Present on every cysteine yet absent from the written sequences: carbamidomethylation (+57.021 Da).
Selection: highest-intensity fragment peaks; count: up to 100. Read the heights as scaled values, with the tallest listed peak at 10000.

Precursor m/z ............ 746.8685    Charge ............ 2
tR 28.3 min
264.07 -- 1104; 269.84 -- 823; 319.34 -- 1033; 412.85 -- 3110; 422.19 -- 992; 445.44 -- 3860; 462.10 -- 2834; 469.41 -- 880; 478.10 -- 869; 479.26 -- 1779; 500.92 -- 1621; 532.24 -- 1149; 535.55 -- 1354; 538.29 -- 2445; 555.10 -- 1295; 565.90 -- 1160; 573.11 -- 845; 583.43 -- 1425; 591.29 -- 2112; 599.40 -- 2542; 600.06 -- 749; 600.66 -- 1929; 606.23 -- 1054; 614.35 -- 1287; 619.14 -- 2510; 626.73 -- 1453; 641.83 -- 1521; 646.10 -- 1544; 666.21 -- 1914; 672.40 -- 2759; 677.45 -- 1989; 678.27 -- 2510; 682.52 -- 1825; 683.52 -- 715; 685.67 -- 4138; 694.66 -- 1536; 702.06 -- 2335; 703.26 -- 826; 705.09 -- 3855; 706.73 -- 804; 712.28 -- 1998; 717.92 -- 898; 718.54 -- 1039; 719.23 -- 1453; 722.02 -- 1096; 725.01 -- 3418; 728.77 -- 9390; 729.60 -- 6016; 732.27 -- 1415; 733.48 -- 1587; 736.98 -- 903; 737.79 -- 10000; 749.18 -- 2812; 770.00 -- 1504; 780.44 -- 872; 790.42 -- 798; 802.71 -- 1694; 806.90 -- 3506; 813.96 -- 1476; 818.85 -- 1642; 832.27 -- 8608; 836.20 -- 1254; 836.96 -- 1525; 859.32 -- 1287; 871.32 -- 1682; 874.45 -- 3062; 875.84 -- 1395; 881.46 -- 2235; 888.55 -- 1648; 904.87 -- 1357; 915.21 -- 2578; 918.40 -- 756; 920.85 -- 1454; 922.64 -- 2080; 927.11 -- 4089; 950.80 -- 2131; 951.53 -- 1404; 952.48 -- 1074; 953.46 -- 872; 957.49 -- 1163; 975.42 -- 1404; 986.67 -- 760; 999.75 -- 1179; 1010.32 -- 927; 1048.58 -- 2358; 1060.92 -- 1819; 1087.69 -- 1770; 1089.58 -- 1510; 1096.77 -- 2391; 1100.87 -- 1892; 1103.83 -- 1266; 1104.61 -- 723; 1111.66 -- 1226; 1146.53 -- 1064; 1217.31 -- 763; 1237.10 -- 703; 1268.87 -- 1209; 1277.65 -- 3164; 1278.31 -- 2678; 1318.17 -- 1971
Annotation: {"462.10": "y4", "591.29": "y5 +E", "678.27": "y6 +S", "1048.58": "y9 +QEI", "1277.65": "y12 +SAA", "445.44": "b5", "573.11": "b6 +Q", "555.10": "b6-H2O", "737.79": "parent-H2O^2"}
Match: NTSAAQEISELSSR, probable
Mods: none | Molecular formula: C59H101N19O26 | Theoretical neutral mass: 1491.7165 Da | Mass error: +4.0 ppm | Cleavages seen: 6 of 13 | Protein: Cell division protein FtsL (ftsL, F9UQD0) | Organism: Lactiplantibacillus plantarum | Observed mass: 1491.722 Da

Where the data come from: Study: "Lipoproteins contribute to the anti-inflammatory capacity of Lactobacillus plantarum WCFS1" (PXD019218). The sample is from Lactiplantibacillus plantarum WCFS1. Sample details: strain: WCFS1; material: culture supernatant proteins; medium: chemically defined medium; extract: TCA precipitation, SDS-PAGE gel slices; genotype: lgt deletion mutant; fraction: gel slice 5. Proteolysis: trypsin. Tandem mass spectra were obtained on LTQ Orbitrap by means of CID fragmentation. MS2 resolution: low (0.5 m/z tolerance).